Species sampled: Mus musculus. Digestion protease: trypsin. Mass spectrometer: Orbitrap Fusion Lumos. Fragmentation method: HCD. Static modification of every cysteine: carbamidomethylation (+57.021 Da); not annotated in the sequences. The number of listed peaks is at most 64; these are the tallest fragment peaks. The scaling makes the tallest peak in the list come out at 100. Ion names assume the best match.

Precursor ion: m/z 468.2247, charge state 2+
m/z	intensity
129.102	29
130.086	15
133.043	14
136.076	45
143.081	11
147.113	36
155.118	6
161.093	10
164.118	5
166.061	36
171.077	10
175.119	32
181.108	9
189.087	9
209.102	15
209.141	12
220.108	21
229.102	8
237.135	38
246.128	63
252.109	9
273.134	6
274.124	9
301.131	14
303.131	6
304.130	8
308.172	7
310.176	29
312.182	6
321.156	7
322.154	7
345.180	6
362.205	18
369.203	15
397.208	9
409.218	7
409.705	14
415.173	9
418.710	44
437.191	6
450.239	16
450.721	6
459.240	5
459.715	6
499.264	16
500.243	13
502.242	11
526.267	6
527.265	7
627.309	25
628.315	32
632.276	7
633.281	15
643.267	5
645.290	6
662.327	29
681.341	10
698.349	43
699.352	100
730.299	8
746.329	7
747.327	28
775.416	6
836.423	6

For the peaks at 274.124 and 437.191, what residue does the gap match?
Spacing 163.067 -> tyrosine (Y), residue mass 163.063.

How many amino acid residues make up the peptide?
7 residues.

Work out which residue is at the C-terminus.
The residue is lysine (K).

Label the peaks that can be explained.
{"y(1)-H2O": 129.102, "y(1)-NH3": 130.086, "a(1)": 133.043, "Y immonium": 136.076, "y(1)": 147.113, "a(2)": 246.128, "b(2)": 274.124, "y(3)-NH3": 345.180, "y(3)": 362.205, "internal YHN": 415.173, "b(3)": 437.191, "prec-NH3++": 459.715, "y(4)": 499.264, "y(5)": 662.327, "y(6)": 775.416}

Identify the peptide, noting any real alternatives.
CLYHNTK - secure, 99%
Probably co-isolated: VHATSTYR, charge 2, m/z 467.74; its peaks: y(1) 175.119, b(2) 237.135, b(3) 308.172, b(4) 409.218, y(4) 526.267, y(5) 627.309, y(6) 698.349